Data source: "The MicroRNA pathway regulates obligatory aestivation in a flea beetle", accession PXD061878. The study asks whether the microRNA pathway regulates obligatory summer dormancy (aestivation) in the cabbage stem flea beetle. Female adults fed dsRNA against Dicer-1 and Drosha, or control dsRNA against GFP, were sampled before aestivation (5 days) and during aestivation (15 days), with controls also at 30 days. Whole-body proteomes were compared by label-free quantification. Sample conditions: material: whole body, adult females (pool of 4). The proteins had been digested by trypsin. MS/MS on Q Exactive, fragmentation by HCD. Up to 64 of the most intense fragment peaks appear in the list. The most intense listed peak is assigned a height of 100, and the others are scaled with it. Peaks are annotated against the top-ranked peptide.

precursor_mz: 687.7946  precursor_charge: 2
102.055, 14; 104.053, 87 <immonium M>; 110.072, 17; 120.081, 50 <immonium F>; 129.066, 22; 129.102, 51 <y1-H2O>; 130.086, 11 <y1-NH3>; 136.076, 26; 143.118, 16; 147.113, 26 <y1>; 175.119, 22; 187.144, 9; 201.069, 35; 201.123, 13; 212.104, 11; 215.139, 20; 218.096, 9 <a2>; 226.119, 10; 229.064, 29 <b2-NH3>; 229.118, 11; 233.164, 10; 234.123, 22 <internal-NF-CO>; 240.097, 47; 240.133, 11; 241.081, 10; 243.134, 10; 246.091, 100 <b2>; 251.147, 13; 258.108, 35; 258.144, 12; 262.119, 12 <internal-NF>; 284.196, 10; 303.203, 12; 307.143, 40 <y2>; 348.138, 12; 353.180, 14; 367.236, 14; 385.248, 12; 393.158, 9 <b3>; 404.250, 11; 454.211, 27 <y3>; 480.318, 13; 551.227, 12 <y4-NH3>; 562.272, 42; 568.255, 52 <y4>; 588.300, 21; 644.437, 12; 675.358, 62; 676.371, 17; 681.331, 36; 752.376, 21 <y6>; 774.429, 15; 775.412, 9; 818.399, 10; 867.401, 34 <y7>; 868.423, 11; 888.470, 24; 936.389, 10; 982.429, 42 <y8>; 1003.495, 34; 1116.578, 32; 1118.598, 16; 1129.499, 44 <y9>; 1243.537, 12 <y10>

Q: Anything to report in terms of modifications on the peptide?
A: Yes, the peptide bears carbamidomethylation on C10.

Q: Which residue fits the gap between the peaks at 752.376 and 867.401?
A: The residue mass of aspartate (D) is 115.027, which matches the gap of 115.025.

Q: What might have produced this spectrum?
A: MNFDDAINFC[+57.0215]K (high)

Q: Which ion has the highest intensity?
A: Assignment for m/z 246.091: b2, i.e. the first 2 residues (MN), charge 1+.